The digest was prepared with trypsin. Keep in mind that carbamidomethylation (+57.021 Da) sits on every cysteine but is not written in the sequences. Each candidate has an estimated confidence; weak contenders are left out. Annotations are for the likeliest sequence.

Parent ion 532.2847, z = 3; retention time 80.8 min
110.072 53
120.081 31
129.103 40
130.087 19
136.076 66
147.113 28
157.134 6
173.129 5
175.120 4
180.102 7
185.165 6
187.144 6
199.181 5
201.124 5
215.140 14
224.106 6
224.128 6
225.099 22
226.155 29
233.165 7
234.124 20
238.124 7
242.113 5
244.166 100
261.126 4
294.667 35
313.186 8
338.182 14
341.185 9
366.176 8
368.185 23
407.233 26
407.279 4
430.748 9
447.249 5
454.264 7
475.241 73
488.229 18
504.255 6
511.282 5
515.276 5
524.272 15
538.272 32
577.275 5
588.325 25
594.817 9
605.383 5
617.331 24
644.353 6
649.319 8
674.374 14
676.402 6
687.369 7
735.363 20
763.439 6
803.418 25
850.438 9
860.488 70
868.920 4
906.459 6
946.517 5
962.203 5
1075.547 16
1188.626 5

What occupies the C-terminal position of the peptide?
Residue: lysine (K).

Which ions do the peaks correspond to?
y2 244.166, b4 475.241, y8 860.488, Y immonium 136.076, H immonium 110.072, y1-H2O 129.103, b5(2+) 294.667, b10(2+) 538.272, y2-H2O 226.155, y1 147.113, y3 407.233, b5 588.325, internal PSGVLY 617.331, b6(2+) 368.185, b2 225.099, b6 735.363, y1-NH3 130.087, b10 1075.547, b3 338.182, b11(2+) 594.817, y8(2+) 430.748, internal PSGV 341.185, b4(2+) 238.124, internal PSGVL 454.264, y7 763.439, y6 676.402, internal SL-CO 173.129, a4 447.249, b11 1188.626, internal SL 201.124, internal PSG 242.113, internal LM[Oxidation] 261.126

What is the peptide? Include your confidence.
1. HSLHLM[Oxidation]PSGVLYPK, high, 99%

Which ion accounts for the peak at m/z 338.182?
m/z 338.182, ion b3, the first 3 residues (HSL), charge 1+.

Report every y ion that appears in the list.
y1, y2, y3, y6, y7 and y8.

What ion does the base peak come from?
The identity of the m/z 244.166 peak is y2: the last 2 residues (PK), charge 1+.